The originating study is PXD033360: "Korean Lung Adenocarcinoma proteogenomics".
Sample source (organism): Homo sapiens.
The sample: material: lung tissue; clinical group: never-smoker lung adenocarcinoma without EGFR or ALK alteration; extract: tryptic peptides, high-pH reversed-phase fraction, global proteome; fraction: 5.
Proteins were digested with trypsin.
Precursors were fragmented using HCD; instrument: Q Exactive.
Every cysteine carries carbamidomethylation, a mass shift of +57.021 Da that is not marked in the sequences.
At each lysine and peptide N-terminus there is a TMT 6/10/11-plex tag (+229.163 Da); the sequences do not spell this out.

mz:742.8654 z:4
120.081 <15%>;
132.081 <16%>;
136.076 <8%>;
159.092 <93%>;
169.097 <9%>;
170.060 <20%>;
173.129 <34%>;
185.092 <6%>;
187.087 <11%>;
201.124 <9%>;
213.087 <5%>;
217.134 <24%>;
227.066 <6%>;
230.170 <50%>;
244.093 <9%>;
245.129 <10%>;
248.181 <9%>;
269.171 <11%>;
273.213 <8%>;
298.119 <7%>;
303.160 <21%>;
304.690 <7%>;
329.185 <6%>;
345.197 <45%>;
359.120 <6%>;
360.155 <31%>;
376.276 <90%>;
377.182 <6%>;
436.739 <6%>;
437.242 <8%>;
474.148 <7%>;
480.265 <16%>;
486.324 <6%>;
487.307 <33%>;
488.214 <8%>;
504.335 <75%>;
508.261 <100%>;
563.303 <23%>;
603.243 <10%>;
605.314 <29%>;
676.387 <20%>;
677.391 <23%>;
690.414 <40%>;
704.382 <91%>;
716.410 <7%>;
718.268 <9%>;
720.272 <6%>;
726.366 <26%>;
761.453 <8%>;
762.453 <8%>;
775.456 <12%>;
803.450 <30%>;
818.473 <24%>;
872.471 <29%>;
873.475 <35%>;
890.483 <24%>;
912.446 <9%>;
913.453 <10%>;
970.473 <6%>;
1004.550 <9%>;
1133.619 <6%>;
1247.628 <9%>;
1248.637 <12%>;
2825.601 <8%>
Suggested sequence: DYPVVSIEDPFDQDDWGAWQK, very high
Mods: only the fixed ones | Formula: C131[13C]8H196N28[15N]2O42 | Mass error: -0.3 ppm | Explained intensity: 77% | Cleavages seen: 13 of 20 | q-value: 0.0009 | Source protein: Alpha-enolase (ENO1, P06733) | Position in protein: 286-306 | Observed mass: 2967.432 Da
Fragment matches:
imm F 120.081
imm Y 136.076
imm W 159.092
internal SI-CO 173.129
internal DP-CO 185.092
internal SI 201.124
internal DP 213.087
internal PF-CO 217.134
intact tag 230.170
internal DQ 244.093
internal PF 245.129
b1 345.197
internal DQD 359.120
internal DPF 360.155
y1 376.276
internal DQDD 474.148
a2 480.265
y2-H2O 486.324
y2-NH3 487.307
internal PFDQ 488.214
y2 504.335
b2 508.261
internal PFDQD 603.243
b3 605.314
a4 676.387
y3 690.414
b4 704.382
internal PFDQDD 718.268
y4 761.453
a5 775.456
b5 803.450
y5 818.473
b6-H2O 872.471
b6 890.483
y6 1004.550
b9 1247.628
b9 iso1 1248.637